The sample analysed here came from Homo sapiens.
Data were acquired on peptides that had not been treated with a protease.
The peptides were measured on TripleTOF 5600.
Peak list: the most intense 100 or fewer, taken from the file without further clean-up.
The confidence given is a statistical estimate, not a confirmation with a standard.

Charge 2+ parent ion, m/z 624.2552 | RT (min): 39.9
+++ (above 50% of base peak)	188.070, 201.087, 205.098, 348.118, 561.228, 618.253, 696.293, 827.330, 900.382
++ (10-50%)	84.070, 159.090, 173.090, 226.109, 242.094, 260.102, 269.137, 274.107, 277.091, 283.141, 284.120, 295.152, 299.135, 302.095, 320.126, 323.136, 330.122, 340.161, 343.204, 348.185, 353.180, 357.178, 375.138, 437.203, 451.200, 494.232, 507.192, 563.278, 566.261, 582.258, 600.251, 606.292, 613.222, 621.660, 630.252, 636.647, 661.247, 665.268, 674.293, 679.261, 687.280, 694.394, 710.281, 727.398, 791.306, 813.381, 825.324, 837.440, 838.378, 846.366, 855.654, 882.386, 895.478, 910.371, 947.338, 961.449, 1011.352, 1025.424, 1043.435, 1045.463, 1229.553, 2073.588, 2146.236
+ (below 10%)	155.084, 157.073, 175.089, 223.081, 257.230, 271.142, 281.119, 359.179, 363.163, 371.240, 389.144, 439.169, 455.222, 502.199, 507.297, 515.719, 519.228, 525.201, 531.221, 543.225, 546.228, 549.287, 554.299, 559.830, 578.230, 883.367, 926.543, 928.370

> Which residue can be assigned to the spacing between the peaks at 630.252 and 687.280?
The gap equals 57.028 and corresponds to glycine (G), which has a residue mass of 57.021.

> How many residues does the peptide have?
It contains 12 residues.

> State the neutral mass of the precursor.
It comes to 1246.496 Da, via (m/z − 1.00728) × 2.

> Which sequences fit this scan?
AEM[+15.9949]PGQGPGSDW 0.99

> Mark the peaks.
618.253 [y6] | 900.382 [y9] | 205.098 [y1] | 561.228 [y5] | 348.118 [b3] | 201.087 [b2] | 284.120 [b3-CH4SO] | 882.386 [y9-H2O] | 566.261 [b6-CH4SO] | 159.090 [Imm-W] | 330.122 [b3-H2O] | 630.252 [b6] | 340.161 [internal PGQG] | 600.251 [y6-H2O] | 494.232 [internal PGQGPG] | 1025.424 [b11-H2O] | 320.126 [y2] | 283.141 [internal PGQ] | 173.090 [a2] | 910.371 [b10-H2O] | 613.222 [b6-NH3] | 687.280 [b7] | 299.135 [internal GPGS] | 1043.435 [b11] | 543.225 [y5-H2O] | 502.199 [b5] | 389.144 [y3-H2O] | 883.367 [y9-NH3] | 928.370 [b10]